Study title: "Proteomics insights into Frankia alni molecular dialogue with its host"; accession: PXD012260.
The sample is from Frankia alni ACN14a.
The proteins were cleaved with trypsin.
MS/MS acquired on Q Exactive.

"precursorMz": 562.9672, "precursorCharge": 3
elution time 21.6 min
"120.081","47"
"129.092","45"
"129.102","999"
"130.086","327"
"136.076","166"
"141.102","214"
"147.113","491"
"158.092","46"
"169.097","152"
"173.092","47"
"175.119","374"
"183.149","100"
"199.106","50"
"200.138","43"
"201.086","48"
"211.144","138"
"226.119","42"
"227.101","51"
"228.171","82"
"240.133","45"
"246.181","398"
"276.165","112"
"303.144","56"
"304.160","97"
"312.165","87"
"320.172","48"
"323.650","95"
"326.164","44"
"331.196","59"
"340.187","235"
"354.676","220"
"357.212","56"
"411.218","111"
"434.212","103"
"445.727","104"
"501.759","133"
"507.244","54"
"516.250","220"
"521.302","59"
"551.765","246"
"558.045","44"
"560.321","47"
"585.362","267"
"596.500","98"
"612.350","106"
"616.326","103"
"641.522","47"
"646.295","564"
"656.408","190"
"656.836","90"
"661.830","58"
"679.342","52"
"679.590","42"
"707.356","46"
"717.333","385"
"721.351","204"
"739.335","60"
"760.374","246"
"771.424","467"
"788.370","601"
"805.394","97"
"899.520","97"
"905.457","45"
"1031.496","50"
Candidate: YRNPDAAKDAPLEVK
Reliability: very high, 99%
Mods: none | Theoretical neutral mass: 1685.8737 Da | Backbone bonds with an ion: 11 of 14 | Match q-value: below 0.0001 | Source protein: Type I restriction enzyme endonuclease subunit (FRAAL4994, Q0RFV5) | Protein positions: 418-432 | Species: Frankia alni | Precursor neutral mass: 1685.880 Da | Order taken from the database: Y1-R2, P4-D5, P11-L12
Assignments: y(1) 147.11; y(2) 246.18; y(5) 585.36; y(7) 771.42; y(8) 899.52; y(10)^2 521.30; b(2) 320.17; b(3) 434.21; b(5) 646.30; b(5)^2 323.65; b(6) 717.33; b(7) 788.37; b(9) 1031.50; b(9)^2 516.25; b(10)^2 551.77; b(12)^2 656.84; b(13)^2 721.35; y(1)-H2O 129.10; y(1)-NH3 130.09; y(2)-H2O 228.17; y(3)-H2O 357.21; b(2)-NH3 303.14; b(9)-H2O^2 507.24; a(7) 760.37; internal AP-CO 141.10; internal AP 169.10; internal PL-CO 183.15; internal AK 200.14; internal PL 211.14; internal PLE 340.19; immonium Y 136.08